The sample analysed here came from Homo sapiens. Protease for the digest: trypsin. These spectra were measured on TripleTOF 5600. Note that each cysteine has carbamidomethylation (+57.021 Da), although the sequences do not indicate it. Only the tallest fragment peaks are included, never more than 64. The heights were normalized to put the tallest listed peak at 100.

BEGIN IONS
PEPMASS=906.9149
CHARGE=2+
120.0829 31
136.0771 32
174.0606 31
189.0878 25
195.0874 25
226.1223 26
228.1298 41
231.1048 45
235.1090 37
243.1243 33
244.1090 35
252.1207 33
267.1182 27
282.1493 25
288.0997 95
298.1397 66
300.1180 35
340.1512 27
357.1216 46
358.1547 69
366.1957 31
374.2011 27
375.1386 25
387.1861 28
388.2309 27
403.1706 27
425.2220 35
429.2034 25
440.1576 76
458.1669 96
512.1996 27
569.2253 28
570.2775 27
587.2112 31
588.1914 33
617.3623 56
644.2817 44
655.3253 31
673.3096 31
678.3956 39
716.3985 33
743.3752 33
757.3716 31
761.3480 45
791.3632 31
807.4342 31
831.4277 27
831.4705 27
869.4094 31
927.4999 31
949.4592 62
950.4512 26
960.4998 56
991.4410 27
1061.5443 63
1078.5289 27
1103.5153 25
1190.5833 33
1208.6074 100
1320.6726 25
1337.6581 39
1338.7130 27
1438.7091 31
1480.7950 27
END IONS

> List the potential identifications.
#1 (ac)-MNSTEFTEDVEEVLK	99%

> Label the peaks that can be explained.
120.08 (F immonium), 174.06 (b1), 288.10 (b2), 357.12 (b3-18), 375.14 (b3), 458.17 (b4-18), 587.21 (b5-18), 588.19 (b5-17), 617.36 (y5), 831.47 (y7), 960.50 (y8), 1061.54 (y9), 1190.58 (y10-18), 1208.61 (y10), 1337.66 (y11), 1438.71 (y12)

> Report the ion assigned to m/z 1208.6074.
The peak at m/z 1208.6074 comes from y10, that is, the last 10 residues (FTEDVEEVLK), charge 1+.

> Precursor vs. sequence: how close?
m/z (calc) = 906.9140; error = +1.0 ppm.

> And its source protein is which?
BEN domain-containing protein 3 (BEND3, Q5T5X7), residues 1 to 15.